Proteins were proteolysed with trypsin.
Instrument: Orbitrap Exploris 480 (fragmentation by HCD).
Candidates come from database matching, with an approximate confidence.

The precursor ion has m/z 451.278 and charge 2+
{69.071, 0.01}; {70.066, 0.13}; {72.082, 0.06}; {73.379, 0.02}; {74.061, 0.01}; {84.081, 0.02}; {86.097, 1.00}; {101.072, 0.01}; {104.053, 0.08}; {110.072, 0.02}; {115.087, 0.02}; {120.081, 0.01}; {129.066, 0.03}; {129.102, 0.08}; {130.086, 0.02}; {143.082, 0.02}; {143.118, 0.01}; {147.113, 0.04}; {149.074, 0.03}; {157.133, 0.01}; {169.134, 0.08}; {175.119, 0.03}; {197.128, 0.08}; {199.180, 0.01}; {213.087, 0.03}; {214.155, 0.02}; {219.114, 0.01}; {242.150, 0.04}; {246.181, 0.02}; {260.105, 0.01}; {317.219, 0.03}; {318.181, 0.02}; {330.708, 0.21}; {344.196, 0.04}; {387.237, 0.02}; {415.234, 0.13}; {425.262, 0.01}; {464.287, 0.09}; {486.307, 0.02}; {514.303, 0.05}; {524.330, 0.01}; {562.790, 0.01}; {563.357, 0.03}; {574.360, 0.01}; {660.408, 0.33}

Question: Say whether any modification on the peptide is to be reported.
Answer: None.

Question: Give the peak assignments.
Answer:
m/z 147.11: y1 +K
m/z 246.18: y2 +V
m/z 317.22: y3 +A
m/z 464.29: y4 +F
m/z 563.36: y5 +V
m/z 660.41: y6 +P
m/z 330.71: y6^2
m/z 129.07: b2 +AG
m/z 242.15: b3 +I
m/z 129.10: y1-H2O
m/z 130.09: y1-NH3
m/z 101.07: a2
m/z 214.16: a3
m/z 169.13: int. PV-CO
m/z 197.13: int. PV
m/z 219.11: int. FA
m/z 318.18: int. VFA
m/z 344.20: int. PVF
m/z 415.23: int. PVFA
m/z 514.30: int. PVFAV
m/z 70.07: immonium P
m/z 72.08: immonium V
m/z 84.08: immonium K-NH3
m/z 86.10: immonium L/I
m/z 120.08: immonium F

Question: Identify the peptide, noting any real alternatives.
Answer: AGIPVFAVK
Match confidence: high

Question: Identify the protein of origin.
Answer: Adenosylhomocysteinase (ahcY, A1B5H5), residues 92 to 100.

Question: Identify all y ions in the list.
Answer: y1, y2, y3, y4, y5 and y6.

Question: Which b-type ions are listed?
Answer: b2 and b3.